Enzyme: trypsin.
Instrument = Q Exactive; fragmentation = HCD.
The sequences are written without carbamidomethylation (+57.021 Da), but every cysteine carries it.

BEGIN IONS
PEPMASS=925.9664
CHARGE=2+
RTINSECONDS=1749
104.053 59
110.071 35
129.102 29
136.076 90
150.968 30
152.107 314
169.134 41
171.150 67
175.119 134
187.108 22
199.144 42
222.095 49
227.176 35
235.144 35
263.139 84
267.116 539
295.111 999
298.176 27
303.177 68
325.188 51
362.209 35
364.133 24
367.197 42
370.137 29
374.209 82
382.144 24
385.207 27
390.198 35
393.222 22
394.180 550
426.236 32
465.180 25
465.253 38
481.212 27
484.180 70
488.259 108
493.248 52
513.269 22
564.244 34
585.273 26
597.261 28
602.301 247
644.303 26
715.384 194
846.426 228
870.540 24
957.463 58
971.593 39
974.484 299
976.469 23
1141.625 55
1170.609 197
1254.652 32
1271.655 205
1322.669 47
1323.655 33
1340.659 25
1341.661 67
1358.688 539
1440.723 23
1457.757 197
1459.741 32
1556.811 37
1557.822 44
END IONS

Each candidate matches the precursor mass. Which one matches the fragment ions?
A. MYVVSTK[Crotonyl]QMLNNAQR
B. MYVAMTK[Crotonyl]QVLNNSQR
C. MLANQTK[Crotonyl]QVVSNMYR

Chosen: A (MYVVSTK[Crotonyl]QMLNNAQR). How many b and y ions does each candidate match? 15 for A, 6 for B and 1 for C.

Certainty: 99%
Fragment annotation:
b2: 295.111
b3: 394.180
a2: 267.116
y11: 1358.688
y8: 974.484
y5: 602.301
y7: 846.426
y10: 1271.655
y12: 1457.757
y9: 1170.609
y6: 715.384
y1: 175.119
y4: 488.259
imm(Y): 136.076
internal YV: 263.139
y2: 303.177
internal VV-CO: 171.150
y11-NH3: 1341.661
imm(M): 104.053
y8-NH3: 957.463
b4: 493.248
internal K[Crotonyl]Q: 325.188
y13 isotope: 1557.822
internal STK[Crotonyl]-H2O: 367.197
internal VV: 199.144
a4: 465.253
y13: 1556.811
internal YVV: 362.209
internal YV-CO: 235.144
internal TK[Crotonyl]Q: 426.236
internal TK[Crotonyl]: 298.176
internal STK[Crotonyl]: 385.207
y5-NH3: 585.273
y12-NH3: 1440.723
internal VS: 187.108
internal STK[Crotonyl]Q: 513.269